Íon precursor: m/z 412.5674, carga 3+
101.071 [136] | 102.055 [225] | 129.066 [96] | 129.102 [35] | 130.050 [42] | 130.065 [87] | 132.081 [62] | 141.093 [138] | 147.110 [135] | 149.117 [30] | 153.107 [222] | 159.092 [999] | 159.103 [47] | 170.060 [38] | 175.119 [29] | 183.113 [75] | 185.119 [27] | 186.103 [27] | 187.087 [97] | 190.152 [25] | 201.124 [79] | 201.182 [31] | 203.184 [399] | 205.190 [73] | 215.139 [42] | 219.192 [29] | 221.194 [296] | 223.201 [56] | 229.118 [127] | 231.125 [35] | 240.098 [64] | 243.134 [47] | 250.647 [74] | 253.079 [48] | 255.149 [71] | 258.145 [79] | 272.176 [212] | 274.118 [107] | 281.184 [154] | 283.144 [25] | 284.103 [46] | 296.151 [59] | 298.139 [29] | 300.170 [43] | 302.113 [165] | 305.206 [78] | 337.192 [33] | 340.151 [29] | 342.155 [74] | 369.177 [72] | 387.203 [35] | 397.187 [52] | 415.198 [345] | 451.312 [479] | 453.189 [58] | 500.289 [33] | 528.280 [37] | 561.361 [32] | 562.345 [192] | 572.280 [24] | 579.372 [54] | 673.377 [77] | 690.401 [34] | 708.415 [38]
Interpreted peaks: 451.312: y1 +K[+304.2054] | 579.372: y2 +Q | 708.415: y3 +E | 300.170: b2 +IW | 415.198: b3 +D | 528.280: b4 +L | 561.361: y2-H2O | 562.345: y2-NH3 | 690.401: y3-H2O | 397.187: b3-H2O | 272.176: a2 | 387.203: a3 | 101.071: imm. Q | 102.055: imm. E | 159.092: imm. W
Suggested sequence: IWDLEQK[+304.2054] (98%)
Molecular formula: C50[13C]7H90N13[15N]O16
Error: -4.9 ppm
Matched intensity: 43%
Protein match: Putative transducin beta-like protein 3 (C7M84_020472, A0A3R7PCV6)
Protein's organism: Penaeus vannamei
Neutral mass: 1234.680 Da
Order taken from the database: I1-W2

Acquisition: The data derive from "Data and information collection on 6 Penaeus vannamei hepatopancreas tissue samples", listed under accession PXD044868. The sample originates from Penaeus vannamei. Conditions of this sample: material: hepatopancreas; treatment: white spot syndrome virus infection; time: 12 h post infection. The proteins underwent trypsin digestion. Data were collected on Q Exactive HF.